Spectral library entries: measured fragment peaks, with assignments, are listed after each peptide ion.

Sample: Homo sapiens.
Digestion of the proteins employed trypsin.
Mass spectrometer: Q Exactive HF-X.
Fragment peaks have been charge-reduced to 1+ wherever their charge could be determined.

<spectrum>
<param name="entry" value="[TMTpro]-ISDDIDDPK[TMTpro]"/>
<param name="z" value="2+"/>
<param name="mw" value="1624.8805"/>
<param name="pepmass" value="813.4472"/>
<mz_values>110.072 173.150 175.119 179.170 230.170 232.177 233.180 305.214 316.200 319.210 323.225 370.210 387.234 388.288 390.304 392.250 393.255 418.299 451.320 505.331 547.371 548.374 620.359 663.401 735.386 778.427 848.470 891.513 922.400 963.496 1006.539 1060.512 1078.524 1109.596 1110.602 1208.592 1244.654 1450.740 1464.750 1469.767</mz_values>
<intensity_values>0.021 0.019 0.030 0.018 0.152 0.030 0.051 0.164 0.015 0.023 0.034 0.015 0.057 0.059 0.140 0.020 0.043 0.244 0.134 0.034 0.020 1.000 0.101 0.081 0.210 0.037 0.043 0.036 0.017 0.136 0.032 0.022 0.406 0.014 0.019 0.032 0.013 0.014 0.079 0.109</intensity_values>
<ion>"" "" "" "" "" "" "" "whole tag" "" "" "" "" "" "" "a1" "" "" "b1" "y1" "b2" "" "y2" "b3" "y3" "b4" "y4" "b5" "y5" "" "b6" "y6" "b7-H2O" "b7" "" "" "y8" "" "" "" ""</ion>
</spectrum>
P(correct): 99%

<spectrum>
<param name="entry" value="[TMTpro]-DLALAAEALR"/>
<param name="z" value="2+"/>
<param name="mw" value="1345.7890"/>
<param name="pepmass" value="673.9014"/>
<mz_values>110.072 120.081 136.076 158.093 175.119 185.129 201.087 209.683 230.170 233.180 271.176 272.124 288.203 305.214 323.225 342.214 359.240 394.746 418.299 420.242 451.320 468.277 533.326 561.331 597.321 604.363 698.369 717.447 788.484 812.412 814.478 859.521 927.563 988.567 1008.533 1168.633 1174.656 1185.658 1190.675 1346.796</mz_values>
<intensity_values>0.344 0.260 0.106 0.079 0.373 0.043 0.041 0.055 0.121 0.045 0.062 0.039 0.042 0.132 0.172 0.043 0.141 0.063 0.056 0.141 0.132 0.048 0.069 0.042 0.077 0.154 0.045 0.160 0.087 0.137 0.068 0.060 0.429 0.038 0.044 0.085 0.135 0.630 1.000 0.458</intensity_values>
<ion>"" "" "" "y1-NH3" "y1" "" "" "" "" "" "y2-NH3" "internal AAE" "y2" "whole tag" "" "y3-NH3" "y3" "" "" "b1" "" "" "b2" "" "" "b3" "" "b4" "b5" "" "y8" "b6" "y9" "b7" "" "" "" "" "" "prec"</ion>
</spectrum>
P(correct): 99%

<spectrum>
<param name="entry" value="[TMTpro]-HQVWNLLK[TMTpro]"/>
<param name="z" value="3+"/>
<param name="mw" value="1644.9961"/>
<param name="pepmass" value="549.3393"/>
<mz_values>110.072 120.081 136.076 155.163 157.169 159.092 175.119 200.140 207.643 221.104 221.640 230.154 230.170 233.180 249.098 284.103 301.130 305.214 323.225 388.288 414.279 418.299 442.274 451.320 459.301 485.265 508.343 542.337 564.405 570.333 624.379 641.406 669.401 677.490 791.533 811.488 970.526 1038.630 1098.769 1746.914</mz_values>
<intensity_values>0.473 0.309 0.104 0.033 0.049 0.318 0.117 0.047 0.053 0.044 0.049 0.138 0.108 0.055 0.075 0.079 0.076 0.216 0.238 0.061 0.094 0.061 0.524 0.551 0.060 0.056 0.055 0.142 0.324 1.000 0.059 0.207 0.415 0.110 0.068 0.051 0.146 0.044 0.078 0.035</intensity_values>
<ion>"imm. H" "" "" "" "" "imm. W" "" "" "" "" "b1++" "" "" "" "" "" "internal WN" "whole tag" "" "" "a1" "" "b1" "y1" "" "b5++" "" "a2" "y2" "b2" "" "a3" "b3" "y3" "y4" "" "" "" "" ""</ion>
</spectrum>
P(correct): 99%

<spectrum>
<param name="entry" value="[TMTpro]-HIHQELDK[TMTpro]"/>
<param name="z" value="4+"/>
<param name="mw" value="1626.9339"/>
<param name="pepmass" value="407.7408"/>
<mz_values>110.072 136.076 155.093 166.061 175.119 194.648 207.643 221.641 223.156 230.170 237.153 240.098 241.082 251.151 258.109 266.125 305.215 323.225 377.158 388.288 395.168 414.279 442.274 451.321 452.753 527.364 548.338 555.359 566.348 664.422 692.417 709.443 792.481 820.476 904.497 921.524 932.491 949.518 999.570 1016.598</mz_values>
<intensity_values>1.000 0.046 0.052 0.041 0.043 0.050 0.171 0.069 0.047 0.095 0.105 0.041 0.059 0.075 0.072 0.134 0.346 0.064 0.053 0.094 0.061 0.151 0.725 0.631 0.044 0.142 0.049 0.709 0.465 0.668 0.780 0.270 0.135 0.747 0.094 0.256 0.150 0.471 0.141 0.044</intensity_values>
<ion>"imm. H" "" "" "" "" "" "" "b1++" "internal IH-CO" "" "" "internal QE-H2O" "" "internal IH" "internal QE" "internal HQ" "whole tag" "" "internal HQE-H2O" "" "internal HQE" "a1" "b1" "y1" "" "a2" "y2-H2O" "b2" "y2" "a3" "b3" "" "a4" "b4" "" "a5" "b5-NH3" "b5" "" ""</ion>
</spectrum>
P(correct): 99%